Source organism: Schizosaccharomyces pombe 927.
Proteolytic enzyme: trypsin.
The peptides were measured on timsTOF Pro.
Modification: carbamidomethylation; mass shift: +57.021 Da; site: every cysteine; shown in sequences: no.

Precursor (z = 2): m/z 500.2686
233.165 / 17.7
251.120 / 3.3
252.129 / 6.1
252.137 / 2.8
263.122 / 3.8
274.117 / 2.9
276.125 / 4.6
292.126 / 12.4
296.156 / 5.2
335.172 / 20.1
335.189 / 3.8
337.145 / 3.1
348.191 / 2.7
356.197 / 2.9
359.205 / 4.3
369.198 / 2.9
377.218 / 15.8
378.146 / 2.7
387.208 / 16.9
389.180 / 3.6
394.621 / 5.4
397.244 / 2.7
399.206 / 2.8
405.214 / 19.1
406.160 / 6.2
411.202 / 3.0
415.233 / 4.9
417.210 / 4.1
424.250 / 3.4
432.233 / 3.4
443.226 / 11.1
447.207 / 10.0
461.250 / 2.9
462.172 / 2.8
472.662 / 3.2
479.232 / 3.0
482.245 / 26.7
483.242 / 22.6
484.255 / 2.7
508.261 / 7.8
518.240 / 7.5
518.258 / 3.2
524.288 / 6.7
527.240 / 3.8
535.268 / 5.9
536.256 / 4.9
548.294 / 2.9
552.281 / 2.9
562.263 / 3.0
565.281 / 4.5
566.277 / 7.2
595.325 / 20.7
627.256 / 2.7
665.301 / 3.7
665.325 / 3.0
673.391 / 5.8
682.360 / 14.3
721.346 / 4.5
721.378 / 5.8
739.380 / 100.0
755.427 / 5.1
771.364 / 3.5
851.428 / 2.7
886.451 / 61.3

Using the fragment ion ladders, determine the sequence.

Precursor m/z 500.2686, charge 2+, neutral mass 998.523 Da.

The y-ion series, read from the C-terminus, with a start of 19.018 (water plus a proton):
y ion 335.172: +316.154 = an unresolved gap
y ion 482.245: +147.073 = F
y ion 595.325: +113.080 = L/I
y ion 682.360: +87.035 = S
y ion 739.380: +57.020 = G
y ion 886.451: +147.071 = F
Delta mass, final y ion to intact peptide (MH+): 113.08 = L/I

These steps get as far as LFGSLF[316.154 Da], leaving the gaps open. Any L could be I.

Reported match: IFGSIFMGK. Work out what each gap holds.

Gap 316.154 -> MGK (316.157)
Whole peptide: calculated 998.526 Da, measured 998.523.

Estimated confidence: 99%
Ion assignments:
| m/z | ion |
|---|---|
| 335.172 | y3 |
| 482.245 | y4 |
| 595.325 | y5 |
| 682.360 | y6 |
| 739.380 | y7 |
| 886.451 | y8 |
| 405.214 | b4 |
| 721.378 | y7-H2O |
| 233.165 | a2 |
| 377.218 | a4 |
| 348.191 | SIF internal |
| 479.232 | SIFM internal |